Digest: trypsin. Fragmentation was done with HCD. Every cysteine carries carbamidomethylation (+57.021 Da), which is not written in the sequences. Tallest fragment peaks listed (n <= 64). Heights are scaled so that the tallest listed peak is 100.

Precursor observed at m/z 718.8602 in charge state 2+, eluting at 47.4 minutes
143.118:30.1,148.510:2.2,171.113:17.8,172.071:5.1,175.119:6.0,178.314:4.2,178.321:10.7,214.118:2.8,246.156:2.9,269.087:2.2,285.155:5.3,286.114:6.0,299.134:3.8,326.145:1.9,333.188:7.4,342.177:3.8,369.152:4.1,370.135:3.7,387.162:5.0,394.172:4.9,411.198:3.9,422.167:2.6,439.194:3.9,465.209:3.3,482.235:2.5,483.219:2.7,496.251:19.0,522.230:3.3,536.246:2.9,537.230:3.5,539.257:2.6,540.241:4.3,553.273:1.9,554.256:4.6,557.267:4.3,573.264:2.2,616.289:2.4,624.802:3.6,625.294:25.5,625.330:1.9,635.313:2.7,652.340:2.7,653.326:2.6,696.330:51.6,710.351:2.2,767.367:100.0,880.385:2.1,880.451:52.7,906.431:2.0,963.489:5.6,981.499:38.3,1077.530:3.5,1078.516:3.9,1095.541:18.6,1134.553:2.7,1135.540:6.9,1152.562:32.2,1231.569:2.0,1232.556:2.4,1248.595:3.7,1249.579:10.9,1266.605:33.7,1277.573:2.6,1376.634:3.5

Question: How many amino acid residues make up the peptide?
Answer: Residues: 14.

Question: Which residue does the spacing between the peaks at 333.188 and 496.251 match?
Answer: The distance between the peaks is 163.063, which fits the residue mass of tyrosine (Y), 163.063.

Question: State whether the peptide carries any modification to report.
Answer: None.

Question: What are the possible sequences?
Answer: AVNGNTLAAEYSAR
Estimated confidence: very strong

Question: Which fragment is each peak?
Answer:
143.12,a2
171.11,b2
172.07,NG internal
175.12,y1
214.12,VN internal
246.16,y2
285.16,b3
286.11,NGN internal
333.19,y3
342.18,b4
387.16,NGNT internal
439.19,b5-NH3
496.25,y4
539.26,b6-H2O
540.24,b6-NH3
557.27,b6
624.80,y12-H2O++
625.29,y5
652.34,b7-H2O
653.33,b7-NH3
696.33,y6
710.35,prec-NH3++
767.37,y7
880.45,y8
963.49,y9-H2O
981.50,y9
1077.53,y10-H2O
1078.52,y10-NH3
1095.54,y10
1134.55,y11-H2O
1135.54,y11-NH3
1152.56,y11
1248.60,y12-H2O
1249.58,y12-NH3
1266.61,y12

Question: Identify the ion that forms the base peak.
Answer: m/z 767.367 is assigned as y7, that is, the last 7 residues (AAEYSAR), charge 1+.